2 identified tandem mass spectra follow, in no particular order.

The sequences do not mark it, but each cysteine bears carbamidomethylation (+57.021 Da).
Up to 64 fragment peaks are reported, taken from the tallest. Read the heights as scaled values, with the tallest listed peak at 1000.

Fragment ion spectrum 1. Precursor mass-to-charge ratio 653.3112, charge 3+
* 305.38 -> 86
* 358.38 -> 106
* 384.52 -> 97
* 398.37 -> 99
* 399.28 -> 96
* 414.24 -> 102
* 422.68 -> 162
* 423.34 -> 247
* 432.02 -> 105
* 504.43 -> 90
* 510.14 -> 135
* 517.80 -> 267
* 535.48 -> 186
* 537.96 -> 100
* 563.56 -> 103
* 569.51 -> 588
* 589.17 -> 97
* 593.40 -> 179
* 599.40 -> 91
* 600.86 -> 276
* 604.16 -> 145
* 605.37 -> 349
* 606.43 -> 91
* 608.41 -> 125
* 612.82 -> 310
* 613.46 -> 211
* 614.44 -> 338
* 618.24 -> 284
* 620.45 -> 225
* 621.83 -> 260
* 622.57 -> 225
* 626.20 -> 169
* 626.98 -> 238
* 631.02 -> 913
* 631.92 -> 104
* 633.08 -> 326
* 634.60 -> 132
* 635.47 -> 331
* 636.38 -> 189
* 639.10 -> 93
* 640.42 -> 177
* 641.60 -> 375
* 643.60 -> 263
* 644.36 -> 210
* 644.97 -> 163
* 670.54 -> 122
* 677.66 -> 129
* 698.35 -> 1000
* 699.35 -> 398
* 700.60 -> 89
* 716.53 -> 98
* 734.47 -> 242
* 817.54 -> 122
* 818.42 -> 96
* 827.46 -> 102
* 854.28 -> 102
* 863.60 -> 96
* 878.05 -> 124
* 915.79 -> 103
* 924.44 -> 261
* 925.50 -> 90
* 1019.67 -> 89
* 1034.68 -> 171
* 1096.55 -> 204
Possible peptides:
#1 GRSSFYPEGDQETAKTGK: 99%
Modifications: none
Calculated mass: 1956.9177 Da
Observed mass: 1956.912 Da
Peak annotations: b6 698.35; y12²⁺ 631.02; b6 13C 699.35; y6 605.37; b11²⁺ 612.82; y10²⁺ 517.80; b8 924.44; y7 734.47; b10 1096.55; b16²⁺ 878.05; b15²⁺ 827.46; b7²⁺ 398.37; y6 13C 606.43; b8 13C 925.50; y5 504.43

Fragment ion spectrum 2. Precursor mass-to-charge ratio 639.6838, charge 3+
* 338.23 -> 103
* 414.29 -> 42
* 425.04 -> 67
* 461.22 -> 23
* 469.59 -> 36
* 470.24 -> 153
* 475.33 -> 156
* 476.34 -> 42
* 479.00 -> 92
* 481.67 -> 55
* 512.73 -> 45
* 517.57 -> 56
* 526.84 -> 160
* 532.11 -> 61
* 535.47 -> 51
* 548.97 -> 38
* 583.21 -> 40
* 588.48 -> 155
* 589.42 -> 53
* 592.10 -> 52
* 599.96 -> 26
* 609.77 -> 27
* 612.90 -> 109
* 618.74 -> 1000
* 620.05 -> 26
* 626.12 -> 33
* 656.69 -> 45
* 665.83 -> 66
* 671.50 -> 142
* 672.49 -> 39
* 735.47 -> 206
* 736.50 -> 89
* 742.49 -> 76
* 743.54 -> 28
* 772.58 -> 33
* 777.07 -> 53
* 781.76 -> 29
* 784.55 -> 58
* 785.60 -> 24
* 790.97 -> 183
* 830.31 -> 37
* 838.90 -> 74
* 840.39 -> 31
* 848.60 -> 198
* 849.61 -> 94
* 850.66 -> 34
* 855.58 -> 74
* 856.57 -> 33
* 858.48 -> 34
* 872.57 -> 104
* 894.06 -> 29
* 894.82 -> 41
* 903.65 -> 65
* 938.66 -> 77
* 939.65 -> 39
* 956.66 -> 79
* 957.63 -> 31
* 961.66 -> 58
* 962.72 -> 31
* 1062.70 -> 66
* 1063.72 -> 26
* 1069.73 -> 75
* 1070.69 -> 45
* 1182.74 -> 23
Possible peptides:
#1 SGERLQALTLLM[Oxidation]IHYR: 99%
Modifications: oxidation on M12
Calculated mass: 1916.0302 Da
Observed mass: 1916.030 Da
Peak annotations: y5 735.47; y6 848.60; y3 475.33; y4 588.48; b9-H2O²⁺ or b9-NH3²⁺ 470.24; b6 671.50; y2 338.23; y6 13C 849.61; b9²⁺ 479.00; y5 13C 736.50; b9 956.66; b9-H2O 938.66; b7 742.49; b10 1069.73; b8 855.58; y8 1062.70; y7 961.66; y4 13C 589.42; b10²⁺ 535.47; b10 13C 1070.69; y3 13C 476.34; b6 13C 672.49; b8 13C 856.57; y7 13C 962.72; b9 13C 957.63; b7 13C 743.54; y8 13C 1063.72; b11 1182.74

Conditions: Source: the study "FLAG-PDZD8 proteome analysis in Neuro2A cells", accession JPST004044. The sample comes from Mus musculus. Sample conditions: strain: Neuro2A; material: cells; extract: FLAG immunoprecipitate. The peptides come from proteins digested with trypsin. Instrument = LTQ Orbitrap. Fragment m/z values are accurate only to about 0.5.